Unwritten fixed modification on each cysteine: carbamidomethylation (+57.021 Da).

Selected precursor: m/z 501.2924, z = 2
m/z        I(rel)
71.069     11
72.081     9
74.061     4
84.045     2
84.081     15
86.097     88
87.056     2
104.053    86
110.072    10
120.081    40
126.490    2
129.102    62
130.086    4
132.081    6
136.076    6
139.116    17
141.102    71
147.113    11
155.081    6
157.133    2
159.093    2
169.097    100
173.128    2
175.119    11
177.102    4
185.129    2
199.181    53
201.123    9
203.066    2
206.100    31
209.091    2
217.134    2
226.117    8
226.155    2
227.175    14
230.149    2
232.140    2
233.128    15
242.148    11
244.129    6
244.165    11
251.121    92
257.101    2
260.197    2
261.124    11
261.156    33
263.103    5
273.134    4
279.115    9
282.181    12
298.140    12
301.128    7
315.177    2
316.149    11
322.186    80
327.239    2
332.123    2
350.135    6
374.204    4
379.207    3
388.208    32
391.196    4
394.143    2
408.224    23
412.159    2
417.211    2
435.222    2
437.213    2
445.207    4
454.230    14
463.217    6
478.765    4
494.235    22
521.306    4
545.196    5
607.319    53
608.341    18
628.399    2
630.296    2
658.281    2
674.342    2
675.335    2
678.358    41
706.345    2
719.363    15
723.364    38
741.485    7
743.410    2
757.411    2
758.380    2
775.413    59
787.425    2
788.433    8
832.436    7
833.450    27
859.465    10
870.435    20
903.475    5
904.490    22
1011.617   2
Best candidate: LLPALGDFR
Confidence in the match: firm, 99%
Formula: C47H76N12O12; Mass error: -0.3 ppm; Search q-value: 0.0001; Organism: Sordaria macrospora
Labelled peaks:
imm(L/I) 86.097
imm(F) 120.081
y1 175.119
a2 199.181
b2 227.175
int(ALG) 242.148
int(LPA) 282.181
y2 322.186
y7^2+ 388.208
y3 437.213
int(PALGD) 454.230
y4 494.235
y5 607.319
y6 678.358
y7-NH3 758.380
y7 775.413
Probably co-isolated: MFDSLFNK/2 at m/z 501.24, with y1 147.113, y2 261.156, b2 279.115, b3 394.143, y3 408.224, y4 521.306, y5 608.341, y6 723.364, y7 870.435

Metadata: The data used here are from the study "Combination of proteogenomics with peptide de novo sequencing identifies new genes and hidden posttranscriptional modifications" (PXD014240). The sample comes from Sordaria macrospora. Conditions of this sample: strain: R19027 (wild type); genotype: wild type; genome: PRJNA391581; material: mycelium; time: 7 days; medium: BMM liquid medium; method: trypsin digestion, pH 8. Proteolysis: trypsin.